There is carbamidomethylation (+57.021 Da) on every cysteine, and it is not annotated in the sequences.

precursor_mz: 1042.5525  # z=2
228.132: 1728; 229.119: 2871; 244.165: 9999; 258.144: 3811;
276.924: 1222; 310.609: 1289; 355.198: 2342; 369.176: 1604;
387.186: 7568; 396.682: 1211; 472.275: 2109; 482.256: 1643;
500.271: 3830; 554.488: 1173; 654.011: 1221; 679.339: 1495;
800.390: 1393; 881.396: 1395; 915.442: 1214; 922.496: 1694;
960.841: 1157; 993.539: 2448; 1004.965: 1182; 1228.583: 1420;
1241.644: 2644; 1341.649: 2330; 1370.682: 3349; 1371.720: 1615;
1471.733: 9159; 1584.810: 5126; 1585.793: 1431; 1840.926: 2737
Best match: SAVEILTETFAHIEAVEPK - 99%
Modified residues: none | Precursor mass error: +3.2 ppm | Intensity explained: 74% | Backbone bonds with an ion: 10 of 18 | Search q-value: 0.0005 | Protein: Glutamyl-tRNA(Gln) amidotransferase subunit A (gatA, B1XJG8) | Residues: 17-35 | Neutral mass: 2083.090 Da | Order taken from the database: S1-V3, T9-F10, H12-A15, V16-E17, P18-K19
Assigned peaks: 229.119 (VE internal), 244.165 (y2), 258.144 (b3), 355.198 (y3-H2O), 369.176 (b4-H2O), 387.186 (b4), 472.275 (y4), 482.256 (b5-H2O), 500.271 (b5), 922.496 (y8), 993.539 (y9), 1241.644 (y11), 1370.682 (y12), 1471.733 (y13), 1584.810 (y14), 1840.926 (b17)

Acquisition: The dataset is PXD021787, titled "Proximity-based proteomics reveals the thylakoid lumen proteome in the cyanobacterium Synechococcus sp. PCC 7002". The study's record names Synechococcus sp. and Picosynechococcus sp. PCC 7002. The sample: strain: PCC 7002; material: cells; medium: A+ medium, 37 °C, continuous light; treatment: biotin-phenol 2.5 mM 30 min then H2O2 10 mM 1 min (APEX2 labelling); extract: streptavidin enrichment of biotinylated proteins, on-bead trypsin digest. Peptides were generated by digestion with trypsin. Acquisition was done on Q Exactive HF-X. Fragments with a clear isotope pattern were recalculated as singly charged ions.